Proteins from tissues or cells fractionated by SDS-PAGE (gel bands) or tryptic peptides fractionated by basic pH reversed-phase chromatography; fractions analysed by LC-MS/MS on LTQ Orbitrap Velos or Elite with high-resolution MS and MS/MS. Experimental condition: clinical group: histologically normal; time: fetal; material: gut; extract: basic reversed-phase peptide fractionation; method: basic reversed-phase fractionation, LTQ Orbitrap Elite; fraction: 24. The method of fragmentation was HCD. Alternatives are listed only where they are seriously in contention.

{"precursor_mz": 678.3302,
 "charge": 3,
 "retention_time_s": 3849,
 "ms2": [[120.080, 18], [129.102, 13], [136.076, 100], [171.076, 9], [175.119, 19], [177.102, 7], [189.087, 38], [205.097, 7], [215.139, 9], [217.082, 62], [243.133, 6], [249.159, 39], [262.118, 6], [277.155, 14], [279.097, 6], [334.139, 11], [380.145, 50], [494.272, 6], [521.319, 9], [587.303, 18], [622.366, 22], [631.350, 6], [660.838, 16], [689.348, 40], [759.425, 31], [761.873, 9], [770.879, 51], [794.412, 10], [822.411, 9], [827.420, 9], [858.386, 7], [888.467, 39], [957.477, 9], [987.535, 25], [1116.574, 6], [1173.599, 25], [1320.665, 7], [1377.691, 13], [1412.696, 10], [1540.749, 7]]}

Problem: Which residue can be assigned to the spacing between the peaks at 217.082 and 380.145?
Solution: Here the gap is 163.063, a match for tyrosine (Y) with its residue mass of 163.063.

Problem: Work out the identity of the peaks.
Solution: 175.119 (y1); 521.319 (y4); 622.366 (y5); 759.425 (y6); 888.467 (y7); 987.535 (y8); 494.272 (y8++); 1116.574 (y9); 1173.599 (y10); 587.303 (y10++); 1320.665 (y11); 660.838 (y11++); 1377.691 (y12); 689.348 (y12++); 1540.749 (y13); 770.879 (y13++); 827.420 (y14++); 217.082 (b2); 380.145 (b3); 761.873 (y13-H2O++); 189.087 (a2); 177.102 (internal GF-CO); 205.097 (internal GF); 249.159 (internal YI-CO); 262.118 (internal GFG); 277.155 (internal YI); 334.139 (internal FGE); 120.080 (imm. F); 136.076 (imm. Y)

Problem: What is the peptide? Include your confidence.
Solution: SEYIYGFGEVEHTAFKR (almost certain)

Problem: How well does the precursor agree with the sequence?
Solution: The calculated m/z equals 678.3303; accordingly, the error equals -0.1 ppm.

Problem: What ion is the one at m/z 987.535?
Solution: The annotation at m/z 987.535 is y8, which stands for the last 8 residues (VEHTAFKR), charge 1+.

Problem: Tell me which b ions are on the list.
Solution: b2 and b3.

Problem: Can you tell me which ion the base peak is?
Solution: Assignment for m/z 136.076: imm. Y, i.e. the immonium ion of tyrosine.